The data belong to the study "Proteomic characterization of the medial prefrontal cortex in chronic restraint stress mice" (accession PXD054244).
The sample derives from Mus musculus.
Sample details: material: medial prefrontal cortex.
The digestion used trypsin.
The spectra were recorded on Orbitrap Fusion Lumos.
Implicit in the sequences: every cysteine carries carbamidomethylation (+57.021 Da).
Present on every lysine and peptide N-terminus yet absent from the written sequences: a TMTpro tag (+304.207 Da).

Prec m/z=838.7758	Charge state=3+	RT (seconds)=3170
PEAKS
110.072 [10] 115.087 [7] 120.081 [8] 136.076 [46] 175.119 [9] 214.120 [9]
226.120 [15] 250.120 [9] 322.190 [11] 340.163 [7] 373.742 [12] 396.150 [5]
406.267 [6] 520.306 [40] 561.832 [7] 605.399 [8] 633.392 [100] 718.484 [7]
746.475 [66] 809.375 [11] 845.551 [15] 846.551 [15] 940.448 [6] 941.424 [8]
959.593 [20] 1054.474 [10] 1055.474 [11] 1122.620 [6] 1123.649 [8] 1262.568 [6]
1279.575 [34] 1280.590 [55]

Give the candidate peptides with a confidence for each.
TNLIVNYLPQNMTQEEFR (confidence 99%)

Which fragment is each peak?
175.119 [y1]; 322.190 [y2]; 226.120 [y3^2+]; 809.375 [y6]; 1054.474 [y8]; 1279.575 [y10]; 406.267 [b1]; 520.306 [b2]; 633.392 [b3]; 746.475 [b4]; 845.551 [b5]; 959.593 [b6]; 1262.568 [y10-NH3]; 605.399 [a3]; 718.484 [a4]; 214.120 [internal-VN]; 340.163 [internal-PQN]; 120.081 [immonium F]; 136.076 [immonium Y]; 846.551 [b5 M+1]; 1055.474 [y8 M+1]

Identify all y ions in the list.
y1, y2, y3, y6, y8 and y10.

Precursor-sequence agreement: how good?
The error is +5.8 ppm relative to the theoretical m/z of 838.7709.

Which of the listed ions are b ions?
b1, b2, b3, b4, b5 and b6.